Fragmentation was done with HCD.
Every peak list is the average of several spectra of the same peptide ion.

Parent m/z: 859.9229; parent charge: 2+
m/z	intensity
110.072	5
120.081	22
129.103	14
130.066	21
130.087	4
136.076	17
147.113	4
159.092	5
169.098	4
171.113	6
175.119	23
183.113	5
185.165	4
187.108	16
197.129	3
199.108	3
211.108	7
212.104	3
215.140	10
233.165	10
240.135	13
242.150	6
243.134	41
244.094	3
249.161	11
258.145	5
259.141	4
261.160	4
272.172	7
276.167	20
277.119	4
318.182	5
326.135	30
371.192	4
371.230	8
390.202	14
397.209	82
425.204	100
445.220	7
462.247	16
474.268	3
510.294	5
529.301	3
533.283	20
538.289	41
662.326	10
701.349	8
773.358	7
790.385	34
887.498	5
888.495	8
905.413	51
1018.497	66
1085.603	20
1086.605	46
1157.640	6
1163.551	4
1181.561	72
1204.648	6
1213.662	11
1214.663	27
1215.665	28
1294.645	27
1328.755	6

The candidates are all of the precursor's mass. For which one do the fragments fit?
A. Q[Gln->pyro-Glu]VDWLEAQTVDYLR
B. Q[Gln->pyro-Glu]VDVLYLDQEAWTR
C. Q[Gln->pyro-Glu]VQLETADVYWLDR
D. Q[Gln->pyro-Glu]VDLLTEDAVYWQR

Choice B (Q[Gln->pyro-Glu]VDVLYLDQEAWTR).

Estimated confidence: confident, 99%
Fragment assignments:
ion	m/z
y1	175.119
y2	276.167
y3	462.247
y4	533.283
y5	662.326
y6	790.385
y7	905.413
y8	1018.497
y9	1181.561
y10	1294.645
b2	211.108
b3	326.135
b4	425.204
b5	538.289
b6	701.349
y2-NH3	259.141
y3-NH3	445.220
y6-NH3	773.358
y9-H2O	1163.551
a2	183.113
a4	397.209
a5	510.294
int DQ	244.094
immonium Y	136.076
immonium W	159.092